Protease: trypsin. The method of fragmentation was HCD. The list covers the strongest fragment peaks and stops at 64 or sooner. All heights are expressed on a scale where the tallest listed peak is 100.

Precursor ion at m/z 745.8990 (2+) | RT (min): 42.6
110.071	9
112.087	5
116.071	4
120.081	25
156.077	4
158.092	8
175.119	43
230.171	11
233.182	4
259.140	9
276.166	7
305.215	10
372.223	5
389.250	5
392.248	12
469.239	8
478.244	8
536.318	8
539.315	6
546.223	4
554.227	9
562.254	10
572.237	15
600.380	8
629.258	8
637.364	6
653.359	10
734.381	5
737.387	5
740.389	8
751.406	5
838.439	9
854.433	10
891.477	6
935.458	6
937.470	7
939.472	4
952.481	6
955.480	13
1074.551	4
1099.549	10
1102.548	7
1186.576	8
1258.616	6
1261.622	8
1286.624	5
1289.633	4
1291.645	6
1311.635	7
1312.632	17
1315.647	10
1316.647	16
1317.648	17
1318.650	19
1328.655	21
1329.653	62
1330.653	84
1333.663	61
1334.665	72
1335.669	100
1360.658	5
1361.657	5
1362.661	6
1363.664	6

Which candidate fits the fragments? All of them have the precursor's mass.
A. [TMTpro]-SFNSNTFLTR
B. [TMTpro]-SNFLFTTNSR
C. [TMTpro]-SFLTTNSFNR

Answer: A
The b and y ions that match come to 16 for A, 5 for B and 5 for C.

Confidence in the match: almost certain, 99%
Matched peaks:
175.119	y1+
120.081	immonium F
955.480	b6+
392.248	b1+
653.359	b3+
1099.549	y9+
305.215	tag ion
854.433	b5+
259.140	y2-NH3+
838.439	y7+
536.318	y4+
740.389	b4+
158.092	y1-NH3+
937.470	b6-H2O+
1102.548	b7+
276.166	y2+
952.481	y8+
637.364	y5+
539.315	b2+
935.458	y8-NH3+
112.087	immonium R-NH3
751.406	y6+
734.381	y6-NH3+
372.223	y3-NH3+
737.387	precursor-NH3++
389.250	y3+
1074.551	a7+